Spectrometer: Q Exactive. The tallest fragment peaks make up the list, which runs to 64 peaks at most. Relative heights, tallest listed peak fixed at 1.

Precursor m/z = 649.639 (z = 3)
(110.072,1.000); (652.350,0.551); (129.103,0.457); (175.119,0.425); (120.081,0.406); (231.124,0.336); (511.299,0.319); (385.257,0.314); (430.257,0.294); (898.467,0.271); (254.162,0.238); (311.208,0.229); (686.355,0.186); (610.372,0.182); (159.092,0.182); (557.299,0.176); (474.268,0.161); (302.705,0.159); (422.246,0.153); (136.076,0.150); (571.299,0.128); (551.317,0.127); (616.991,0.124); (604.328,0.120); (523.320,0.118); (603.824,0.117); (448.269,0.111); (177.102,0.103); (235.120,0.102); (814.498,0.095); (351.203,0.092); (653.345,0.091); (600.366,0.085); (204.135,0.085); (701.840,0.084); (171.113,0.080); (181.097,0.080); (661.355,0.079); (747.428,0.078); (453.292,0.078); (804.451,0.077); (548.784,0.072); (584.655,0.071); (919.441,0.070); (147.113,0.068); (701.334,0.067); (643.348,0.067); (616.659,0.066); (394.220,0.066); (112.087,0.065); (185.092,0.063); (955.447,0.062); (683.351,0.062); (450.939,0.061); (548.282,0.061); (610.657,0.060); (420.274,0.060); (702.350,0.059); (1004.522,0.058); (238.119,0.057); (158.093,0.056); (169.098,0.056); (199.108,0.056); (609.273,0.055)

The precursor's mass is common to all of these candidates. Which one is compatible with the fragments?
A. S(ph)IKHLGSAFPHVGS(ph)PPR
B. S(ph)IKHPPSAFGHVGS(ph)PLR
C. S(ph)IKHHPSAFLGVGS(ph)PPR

B, i.e. S(ph)IKHPPSAFGHVGS(ph)PLR.

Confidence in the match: 0.99
Marked peaks: 110.07 = immonium H, 112.09 = immonium R-NH3, 120.08 = immonium F, 158.09 = y1-NH3, 175.12 = y1, 185.09 = internal PS, 235.12 = internal HP, 311.21 = b3-H3PO4, 385.26 = y3, 448.27 = b4-H3PO4, 474.27 = b9-H3PO4²⁺, 511.30 = y5-H3PO4, 571.30 = b11-H3PO4²⁺, 603.82 = y12-H3PO4²⁺, 604.33 = y12-H3PO4²⁺ iso1, 609.27 = y5, 610.37 = y6-H3PO4, 616.99 = precursor-H3PO4³⁺, 652.35 = y13-H3PO4²⁺, 701.33 = y13²⁺, 701.84 = y13²⁺ iso1, 702.35 = y13²⁺ iso2, 747.43 = y7-H3PO4, 804.45 = y8-H3PO4, 1004.52 = b10-H3PO4